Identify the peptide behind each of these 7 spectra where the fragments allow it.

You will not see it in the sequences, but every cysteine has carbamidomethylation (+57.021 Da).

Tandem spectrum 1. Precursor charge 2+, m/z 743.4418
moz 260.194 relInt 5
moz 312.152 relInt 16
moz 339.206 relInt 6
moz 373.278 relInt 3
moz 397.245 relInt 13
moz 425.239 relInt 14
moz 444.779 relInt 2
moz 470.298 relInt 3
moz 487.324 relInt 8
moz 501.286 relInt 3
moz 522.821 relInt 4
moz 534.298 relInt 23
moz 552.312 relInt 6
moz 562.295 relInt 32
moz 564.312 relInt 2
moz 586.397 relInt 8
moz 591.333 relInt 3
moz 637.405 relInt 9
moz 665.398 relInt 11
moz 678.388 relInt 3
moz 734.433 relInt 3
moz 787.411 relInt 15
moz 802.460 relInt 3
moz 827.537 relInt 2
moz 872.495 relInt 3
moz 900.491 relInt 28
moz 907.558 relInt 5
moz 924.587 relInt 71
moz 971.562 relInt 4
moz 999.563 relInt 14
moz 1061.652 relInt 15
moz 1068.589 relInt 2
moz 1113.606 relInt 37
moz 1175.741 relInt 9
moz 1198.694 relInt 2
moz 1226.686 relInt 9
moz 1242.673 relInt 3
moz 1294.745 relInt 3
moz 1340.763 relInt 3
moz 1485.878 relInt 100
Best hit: [Delta:H(2)C(2)]-IGDLHPQIVNLLK (0.90)
Ion assignments:
| m/z | ion |
|---|---|
| 1485.88 | precursor |
| 924.59 | y8 |
| 1113.61 | b10 |
| 562.30 | b5 |
| 900.49 | b8 |
| 312.15 | b3 |
| 787.41 | b7 |
| 1061.65 | y9 |
| 425.24 | b4 |
| 999.56 | b9 |
| 397.25 | a4 |
| 665.40 | internal PQIVNL |
| 1226.69 | b11 |
| 586.40 | y5 |
| 487.32 | y4 |
| 552.31 | internal PQIVN |
| 907.56 | y8-NH3 |
| 260.19 | y2 |
| 522.82 | y9-NH3++ |
| 971.56 | a9 |
| 734.43 | precursor-H2O++ |
| 470.30 | y4-NH3 |
| 872.50 | a8 |
| 373.28 | y3 |
| 1198.69 | a11 |
| 827.54 | y7 |

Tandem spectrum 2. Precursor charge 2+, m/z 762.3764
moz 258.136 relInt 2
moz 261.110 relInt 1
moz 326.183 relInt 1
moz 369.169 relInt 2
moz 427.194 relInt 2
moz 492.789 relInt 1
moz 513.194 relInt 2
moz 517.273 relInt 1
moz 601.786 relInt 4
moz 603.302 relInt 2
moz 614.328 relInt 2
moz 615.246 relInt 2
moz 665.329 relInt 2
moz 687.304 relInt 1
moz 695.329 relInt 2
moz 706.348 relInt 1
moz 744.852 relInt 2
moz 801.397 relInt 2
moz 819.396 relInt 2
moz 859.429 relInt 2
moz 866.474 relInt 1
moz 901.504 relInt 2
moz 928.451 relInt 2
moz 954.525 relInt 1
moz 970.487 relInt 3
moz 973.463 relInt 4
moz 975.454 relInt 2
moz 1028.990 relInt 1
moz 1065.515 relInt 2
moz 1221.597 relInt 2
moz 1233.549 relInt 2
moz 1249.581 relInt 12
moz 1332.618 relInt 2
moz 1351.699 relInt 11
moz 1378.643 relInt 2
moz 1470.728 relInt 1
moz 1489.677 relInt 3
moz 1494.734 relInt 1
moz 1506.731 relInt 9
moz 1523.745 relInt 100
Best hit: none found

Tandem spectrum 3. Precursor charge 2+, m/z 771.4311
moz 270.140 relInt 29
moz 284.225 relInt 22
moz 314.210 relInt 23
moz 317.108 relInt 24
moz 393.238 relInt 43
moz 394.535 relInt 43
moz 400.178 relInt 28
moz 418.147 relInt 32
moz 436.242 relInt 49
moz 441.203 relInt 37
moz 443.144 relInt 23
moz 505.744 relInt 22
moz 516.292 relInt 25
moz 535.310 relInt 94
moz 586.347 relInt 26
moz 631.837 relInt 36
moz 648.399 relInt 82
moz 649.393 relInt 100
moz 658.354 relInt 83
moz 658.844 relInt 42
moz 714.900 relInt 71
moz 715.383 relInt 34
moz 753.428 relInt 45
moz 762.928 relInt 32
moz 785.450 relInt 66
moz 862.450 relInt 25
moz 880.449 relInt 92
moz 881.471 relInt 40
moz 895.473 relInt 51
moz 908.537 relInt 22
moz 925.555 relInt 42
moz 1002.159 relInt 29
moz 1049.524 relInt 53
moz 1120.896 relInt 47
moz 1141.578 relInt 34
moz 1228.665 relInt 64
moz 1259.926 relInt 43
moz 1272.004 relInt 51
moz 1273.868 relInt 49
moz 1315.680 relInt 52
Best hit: LLSGGN[Deamidated]TLHLVSTTK (0.90)
Ion assignments:
| m/z | ion |
|---|---|
| 535.31 | y5 |
| 658.35 | y13++ |
| 648.40 | y6 |
| 714.90 | y14++ |
| 785.45 | y7 |
| 1228.67 | y12 |
| 1315.68 | y13 |
| 436.24 | y4 |
| 393.24 | y7++ |
| 762.93 | precursor-NH3++ |
| 314.21 | b3 |

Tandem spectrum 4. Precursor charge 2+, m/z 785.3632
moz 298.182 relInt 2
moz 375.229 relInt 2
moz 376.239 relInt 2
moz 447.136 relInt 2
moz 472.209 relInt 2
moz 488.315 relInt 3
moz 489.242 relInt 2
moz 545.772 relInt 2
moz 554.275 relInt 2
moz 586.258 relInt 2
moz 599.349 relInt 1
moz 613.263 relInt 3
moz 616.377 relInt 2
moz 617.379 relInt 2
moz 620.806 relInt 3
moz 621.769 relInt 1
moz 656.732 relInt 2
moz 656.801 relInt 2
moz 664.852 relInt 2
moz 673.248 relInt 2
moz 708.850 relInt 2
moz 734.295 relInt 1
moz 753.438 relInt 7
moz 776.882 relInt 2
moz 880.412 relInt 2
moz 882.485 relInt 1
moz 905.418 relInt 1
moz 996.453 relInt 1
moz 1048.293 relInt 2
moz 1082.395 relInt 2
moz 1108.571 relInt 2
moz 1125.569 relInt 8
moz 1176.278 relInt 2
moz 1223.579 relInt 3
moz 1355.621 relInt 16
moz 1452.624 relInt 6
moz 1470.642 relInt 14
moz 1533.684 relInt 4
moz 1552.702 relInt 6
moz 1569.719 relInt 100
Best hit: VDN[Deamidated]DENEHQLSLR (0.99)
Ion assignments:
| m/z | ion |
|---|---|
| 1569.72 | precursor |
| 1355.62 | y11 |
| 1470.64 | y12 |
| 1125.57 | y9 |
| 753.44 | y6 |
| 1452.62 | y12-H2O |
| 620.81 | y10++ |
| 488.32 | y4 |
| 1223.58 | y10-NH3 |
| 1082.40 | b9 |
| 375.23 | y3 |
| 616.38 | y5 |
| 554.28 | y9-H2O++ |
| 599.35 | y5-NH3 |
| 882.49 | y7 |

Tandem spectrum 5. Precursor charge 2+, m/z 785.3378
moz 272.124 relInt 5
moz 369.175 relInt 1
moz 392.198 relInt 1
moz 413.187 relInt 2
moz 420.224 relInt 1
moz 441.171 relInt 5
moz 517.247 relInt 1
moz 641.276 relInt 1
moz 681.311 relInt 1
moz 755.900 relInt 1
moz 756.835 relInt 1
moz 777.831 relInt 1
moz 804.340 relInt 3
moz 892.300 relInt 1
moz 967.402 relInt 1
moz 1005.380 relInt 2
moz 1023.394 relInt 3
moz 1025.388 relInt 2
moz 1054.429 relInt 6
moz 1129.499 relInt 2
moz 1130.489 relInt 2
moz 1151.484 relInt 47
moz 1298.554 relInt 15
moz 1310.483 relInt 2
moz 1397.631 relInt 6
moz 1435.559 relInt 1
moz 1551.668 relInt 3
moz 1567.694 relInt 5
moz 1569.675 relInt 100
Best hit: no peptide assigned

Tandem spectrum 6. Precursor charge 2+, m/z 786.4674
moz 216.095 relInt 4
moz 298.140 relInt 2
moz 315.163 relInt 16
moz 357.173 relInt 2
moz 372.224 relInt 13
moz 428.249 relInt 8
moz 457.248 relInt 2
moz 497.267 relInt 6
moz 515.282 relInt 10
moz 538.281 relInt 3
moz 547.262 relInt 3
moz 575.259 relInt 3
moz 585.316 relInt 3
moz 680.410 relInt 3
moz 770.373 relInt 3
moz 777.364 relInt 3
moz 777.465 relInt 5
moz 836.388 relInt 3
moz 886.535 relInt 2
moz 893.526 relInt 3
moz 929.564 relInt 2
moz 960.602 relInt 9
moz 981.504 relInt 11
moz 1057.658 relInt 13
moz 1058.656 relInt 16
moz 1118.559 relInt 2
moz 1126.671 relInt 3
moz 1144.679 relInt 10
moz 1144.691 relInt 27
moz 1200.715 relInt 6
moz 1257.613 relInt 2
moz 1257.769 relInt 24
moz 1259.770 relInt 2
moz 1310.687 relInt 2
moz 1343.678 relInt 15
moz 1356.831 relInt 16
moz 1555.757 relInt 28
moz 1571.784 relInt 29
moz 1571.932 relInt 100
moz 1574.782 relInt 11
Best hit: none found

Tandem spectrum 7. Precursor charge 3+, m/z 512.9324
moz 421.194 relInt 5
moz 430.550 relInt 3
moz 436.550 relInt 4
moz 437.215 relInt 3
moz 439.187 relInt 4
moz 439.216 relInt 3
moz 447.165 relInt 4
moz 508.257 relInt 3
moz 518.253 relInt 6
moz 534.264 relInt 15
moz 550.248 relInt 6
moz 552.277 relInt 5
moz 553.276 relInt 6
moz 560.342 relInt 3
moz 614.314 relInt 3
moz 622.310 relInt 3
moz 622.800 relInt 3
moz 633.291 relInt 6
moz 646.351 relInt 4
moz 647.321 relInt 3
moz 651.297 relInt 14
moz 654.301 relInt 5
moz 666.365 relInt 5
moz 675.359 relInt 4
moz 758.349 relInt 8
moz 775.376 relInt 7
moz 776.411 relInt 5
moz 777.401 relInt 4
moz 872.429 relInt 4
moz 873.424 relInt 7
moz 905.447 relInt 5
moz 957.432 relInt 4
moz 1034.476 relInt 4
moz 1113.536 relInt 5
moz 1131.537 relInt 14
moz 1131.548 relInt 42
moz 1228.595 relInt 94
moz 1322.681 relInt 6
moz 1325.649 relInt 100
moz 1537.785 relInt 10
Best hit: N[Deamidated]VHSILPQDHTFK (0.90)
Ion assignments:
| m/z | ion |
|---|---|
| 534.26 | b5-H2O |
| 758.35 | y6-NH3 |
| 775.38 | y6 |
| 1322.68 | y11 |
| 552.28 | b5 |
| 439.19 | b4 |
| 872.43 | y7 |
| 622.31 | b11++ |
| 647.32 | y5 |

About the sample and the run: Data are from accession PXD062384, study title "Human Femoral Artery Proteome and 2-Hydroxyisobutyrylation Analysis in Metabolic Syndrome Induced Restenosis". The origin of the sample is Homo sapiens. Cleaved with trypsin. Spectra were acquired on timsTOF Pro. The software merged each recognised isotope cluster into one peak at charge 1.